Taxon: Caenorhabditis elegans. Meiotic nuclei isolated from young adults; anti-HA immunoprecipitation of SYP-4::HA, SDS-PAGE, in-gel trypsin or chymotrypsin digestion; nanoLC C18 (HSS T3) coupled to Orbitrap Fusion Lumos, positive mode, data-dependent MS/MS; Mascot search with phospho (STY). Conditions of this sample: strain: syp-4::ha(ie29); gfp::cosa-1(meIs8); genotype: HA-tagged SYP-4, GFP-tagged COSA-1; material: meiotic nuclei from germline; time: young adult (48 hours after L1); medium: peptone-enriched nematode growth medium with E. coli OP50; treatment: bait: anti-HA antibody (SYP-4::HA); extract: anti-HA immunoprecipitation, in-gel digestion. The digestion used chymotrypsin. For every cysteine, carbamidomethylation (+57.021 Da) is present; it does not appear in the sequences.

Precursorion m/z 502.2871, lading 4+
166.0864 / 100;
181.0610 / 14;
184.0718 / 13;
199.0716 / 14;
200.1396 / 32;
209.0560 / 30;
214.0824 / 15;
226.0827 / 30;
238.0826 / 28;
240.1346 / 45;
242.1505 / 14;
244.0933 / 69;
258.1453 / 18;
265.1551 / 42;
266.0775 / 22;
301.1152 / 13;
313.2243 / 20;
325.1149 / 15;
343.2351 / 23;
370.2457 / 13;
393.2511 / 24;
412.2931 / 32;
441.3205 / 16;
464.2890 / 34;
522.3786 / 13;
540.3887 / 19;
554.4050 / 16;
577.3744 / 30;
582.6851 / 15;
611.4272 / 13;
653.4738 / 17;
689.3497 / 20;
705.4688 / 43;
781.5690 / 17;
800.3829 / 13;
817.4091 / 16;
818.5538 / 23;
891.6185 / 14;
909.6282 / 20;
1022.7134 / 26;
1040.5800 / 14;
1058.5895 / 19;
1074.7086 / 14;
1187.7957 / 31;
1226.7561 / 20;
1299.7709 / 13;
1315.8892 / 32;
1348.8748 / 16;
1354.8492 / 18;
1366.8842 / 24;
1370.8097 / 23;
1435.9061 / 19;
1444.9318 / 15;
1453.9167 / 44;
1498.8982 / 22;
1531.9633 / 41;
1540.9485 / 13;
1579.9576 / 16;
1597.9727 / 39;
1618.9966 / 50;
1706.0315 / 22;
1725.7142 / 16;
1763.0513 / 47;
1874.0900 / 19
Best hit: DQGSSSEKIQKLKIAKVF
Reliability: 99%
Molecular formula: C89H152N24O28
Monoisotopic mass: 2005.1208 Da
Matched intensity: 55%
Protein match: Chymotrypsinogen A (P00766)
Location: 72-89
Protein's organism: Bos taurus
Measured neutral mass: 2005.119 Da
Order not shown by the fragments: D1-Q2, Q10-K11
Matched peaks: y1+ = 166.0864, b2+ = 244.0933, y14+ = 1618.9966, y16+ = 1763.0513, EK-H2O internal = 240.1346, y6+ = 705.4688, y2+ = 265.1551, y13+ = 1531.9633, y4+ = 464.2890, y11+ = 1315.8892, AK internal = 200.1396, IAKV internal = 412.2931, y10+ = 1187.7957, b2-H2O+ = 226.0827, y5+ = 577.3744, y3+ = 393.2511, y7+ = 818.5538, y15+ = 1706.0315, KIA internal = 313.2243, y17-NH3+ = 1874.0900, EK internal = 258.1453, KIAK internal = 441.3205, y12+ = 1444.9318, IQ internal = 242.1505, y9+ = 1074.7086, b3+ = 301.1152, KIQ internal = 370.2457